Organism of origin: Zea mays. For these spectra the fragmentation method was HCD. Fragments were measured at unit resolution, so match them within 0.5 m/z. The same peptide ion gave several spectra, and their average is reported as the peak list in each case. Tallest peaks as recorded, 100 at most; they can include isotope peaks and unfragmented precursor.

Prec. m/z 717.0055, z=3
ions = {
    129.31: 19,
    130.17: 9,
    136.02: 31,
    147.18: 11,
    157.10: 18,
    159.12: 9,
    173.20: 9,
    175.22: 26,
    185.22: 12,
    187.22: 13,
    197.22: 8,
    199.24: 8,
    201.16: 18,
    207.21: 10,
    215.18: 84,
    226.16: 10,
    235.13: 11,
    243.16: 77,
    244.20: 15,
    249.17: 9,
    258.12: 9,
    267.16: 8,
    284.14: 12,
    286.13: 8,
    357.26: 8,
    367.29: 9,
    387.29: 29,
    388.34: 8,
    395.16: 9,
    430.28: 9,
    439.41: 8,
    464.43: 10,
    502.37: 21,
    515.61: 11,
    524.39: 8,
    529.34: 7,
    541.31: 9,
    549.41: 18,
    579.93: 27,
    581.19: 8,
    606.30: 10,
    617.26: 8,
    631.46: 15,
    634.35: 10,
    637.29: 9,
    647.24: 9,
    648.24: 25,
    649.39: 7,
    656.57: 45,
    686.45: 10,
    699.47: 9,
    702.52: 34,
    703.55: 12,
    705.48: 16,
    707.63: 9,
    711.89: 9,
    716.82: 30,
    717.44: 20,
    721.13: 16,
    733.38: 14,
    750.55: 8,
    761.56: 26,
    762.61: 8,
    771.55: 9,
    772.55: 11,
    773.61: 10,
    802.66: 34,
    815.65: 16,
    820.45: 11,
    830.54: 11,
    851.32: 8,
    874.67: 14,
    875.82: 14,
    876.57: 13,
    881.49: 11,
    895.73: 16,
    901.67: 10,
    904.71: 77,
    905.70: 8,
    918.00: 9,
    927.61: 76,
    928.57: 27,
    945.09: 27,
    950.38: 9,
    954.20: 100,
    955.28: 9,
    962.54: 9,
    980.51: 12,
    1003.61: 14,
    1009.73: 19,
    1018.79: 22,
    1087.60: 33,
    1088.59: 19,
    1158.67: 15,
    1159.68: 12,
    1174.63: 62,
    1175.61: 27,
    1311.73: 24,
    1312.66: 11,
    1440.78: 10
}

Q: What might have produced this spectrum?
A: LEVGFYEHSC[+57.0215]PQAEDIVR
Conf.: 0.99

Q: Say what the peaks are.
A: 136.02 Imm-Y, 175.22 y1, 215.18 a2, 243.16 b2, 387.29 y3, 388.34 y3 M+1, 464.43 y8(2+), 502.37 y4, 631.46 y5, 656.57 y11(2+), 702.52 y6, 703.55 y6 M+1, 721.13 y12(2+), 802.66 y13(2+), 820.45 b7-H2O, 830.54 y7, 904.71 y15(2+), 927.61 y8, 928.57 y8 M+1, 954.20 y16(2+), 1018.79 y17(2+), 1087.60 y9, 1088.59 y9 M+1, 1174.63 y10, 1175.61 y10 M+1, 1311.73 y11, 1312.66 y11 M+1, 1440.78 y12

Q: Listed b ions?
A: b2.

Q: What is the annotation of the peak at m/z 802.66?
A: The ion observed at m/z 802.66 is y13(2+). It represents the last 13 residues (YEHSCPQAEDIVR), charge 2+.

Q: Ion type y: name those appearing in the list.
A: y1, y3, y4, y5, y6, y7, y8, y9, y10, y11, y12, y13, y15, y16 and y17.